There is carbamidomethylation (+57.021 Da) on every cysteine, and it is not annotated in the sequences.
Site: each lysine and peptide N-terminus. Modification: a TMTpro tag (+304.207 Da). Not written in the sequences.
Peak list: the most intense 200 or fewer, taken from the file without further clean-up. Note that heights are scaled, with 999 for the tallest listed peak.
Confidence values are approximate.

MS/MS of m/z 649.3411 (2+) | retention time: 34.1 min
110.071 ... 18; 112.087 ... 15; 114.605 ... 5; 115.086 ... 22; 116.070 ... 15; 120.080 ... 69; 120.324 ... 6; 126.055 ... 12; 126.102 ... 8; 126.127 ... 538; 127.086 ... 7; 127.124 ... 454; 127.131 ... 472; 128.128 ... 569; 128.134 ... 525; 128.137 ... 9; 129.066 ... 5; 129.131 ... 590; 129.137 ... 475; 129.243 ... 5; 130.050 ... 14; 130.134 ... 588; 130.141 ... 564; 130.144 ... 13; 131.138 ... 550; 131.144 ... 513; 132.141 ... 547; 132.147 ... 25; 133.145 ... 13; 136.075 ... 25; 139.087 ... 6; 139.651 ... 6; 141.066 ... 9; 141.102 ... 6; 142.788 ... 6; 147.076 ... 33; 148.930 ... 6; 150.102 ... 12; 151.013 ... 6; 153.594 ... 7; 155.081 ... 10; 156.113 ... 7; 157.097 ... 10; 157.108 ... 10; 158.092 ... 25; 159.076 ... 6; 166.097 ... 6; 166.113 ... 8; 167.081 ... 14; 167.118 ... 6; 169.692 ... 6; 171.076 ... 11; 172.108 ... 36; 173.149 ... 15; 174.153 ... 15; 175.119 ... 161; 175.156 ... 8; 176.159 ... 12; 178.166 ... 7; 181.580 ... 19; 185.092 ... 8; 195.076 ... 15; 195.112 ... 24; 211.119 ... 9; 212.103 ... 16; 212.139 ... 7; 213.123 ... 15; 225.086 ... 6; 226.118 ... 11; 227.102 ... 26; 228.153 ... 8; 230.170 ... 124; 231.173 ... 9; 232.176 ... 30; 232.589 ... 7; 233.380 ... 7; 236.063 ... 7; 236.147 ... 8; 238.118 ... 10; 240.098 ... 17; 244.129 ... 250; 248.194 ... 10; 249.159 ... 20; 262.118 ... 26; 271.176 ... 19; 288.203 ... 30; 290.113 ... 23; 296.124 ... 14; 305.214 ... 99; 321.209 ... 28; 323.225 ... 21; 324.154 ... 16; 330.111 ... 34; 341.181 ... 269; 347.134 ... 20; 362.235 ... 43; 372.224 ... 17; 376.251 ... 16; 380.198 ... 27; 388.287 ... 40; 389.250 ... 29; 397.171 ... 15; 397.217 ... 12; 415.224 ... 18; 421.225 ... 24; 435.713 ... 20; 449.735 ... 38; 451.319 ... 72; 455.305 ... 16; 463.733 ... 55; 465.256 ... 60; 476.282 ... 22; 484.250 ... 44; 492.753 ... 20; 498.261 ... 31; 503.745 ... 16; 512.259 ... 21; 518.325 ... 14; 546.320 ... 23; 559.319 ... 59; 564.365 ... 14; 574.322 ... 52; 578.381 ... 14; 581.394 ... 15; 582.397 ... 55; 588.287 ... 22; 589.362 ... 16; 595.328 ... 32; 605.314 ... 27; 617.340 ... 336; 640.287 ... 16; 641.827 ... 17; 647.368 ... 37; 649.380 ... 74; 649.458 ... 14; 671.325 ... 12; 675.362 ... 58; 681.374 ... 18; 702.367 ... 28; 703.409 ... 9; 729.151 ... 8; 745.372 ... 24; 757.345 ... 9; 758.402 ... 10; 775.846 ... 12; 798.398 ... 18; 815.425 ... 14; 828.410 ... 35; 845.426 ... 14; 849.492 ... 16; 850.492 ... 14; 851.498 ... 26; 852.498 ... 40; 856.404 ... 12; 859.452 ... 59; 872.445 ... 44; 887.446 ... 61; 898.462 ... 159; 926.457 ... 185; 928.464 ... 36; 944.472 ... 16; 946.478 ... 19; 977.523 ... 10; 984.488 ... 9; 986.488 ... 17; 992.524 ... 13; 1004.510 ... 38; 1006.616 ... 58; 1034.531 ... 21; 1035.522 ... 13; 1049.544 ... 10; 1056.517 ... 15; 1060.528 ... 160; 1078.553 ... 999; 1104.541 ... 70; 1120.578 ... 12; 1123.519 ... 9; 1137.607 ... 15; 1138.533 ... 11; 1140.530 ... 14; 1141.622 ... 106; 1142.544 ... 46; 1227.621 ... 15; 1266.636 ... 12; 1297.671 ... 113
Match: GPSEM(+15.99)STIR [0.90]
PTMs: oxidation on M5
Calculated monoisotopic mass: 1296.6668 Da
Backbone bonds with an ion: 7 of 8
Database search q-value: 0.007
Protein: Zinc finger SWIM domain-containing protein 8 (Zswim8, Q3UHH1)
Residues: 892-900
Order not shown by the fragments: P2-S3
Fragment annotation: 175.119 = y1, 288.203 = y2, 389.250 = y3, 476.282 = y4, 362.235 = b1, 546.320 = b3, 675.362 = b4, 157.108 = y1-H2O, 158.092 = y1-NH3, 271.176 = y2-NH3, 372.224 = y3-NH3, 559.319 = y5-CH4SO, 872.445 = y8-CH4SO, 758.402 = b5-CH4SO, 845.426 = b6-CH4SO, 946.478 = b7-CH4SO, 518.325 = a3, 647.368 = a4, 617.340 = p-CH4SO++, 1297.671 = p, 112.087 = imm. R-NH3, 305.214 = intact tag, 126.127 = reporter ion, 127.124 = reporter ion, 127.131 = reporter ion, 128.128 = reporter ion, 128.134 = reporter ion, 128.137 = reporter ion, 129.131 = reporter ion, 129.137 = reporter ion, 130.134 = reporter ion, 130.141 = reporter ion, 130.144 = reporter ion, 131.138 = reporter ion, 131.144 = reporter ion, 132.141 = reporter ion, 132.147 = reporter ion, 133.145 = reporter ion

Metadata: Organism: Mus musculus. Experimental condition: material: chondrocytes; extract: total protein (unenriched); fraction: 04. The digest was prepared with trypsin. The instrument in this experiment was Orbitrap Fusion Lumos.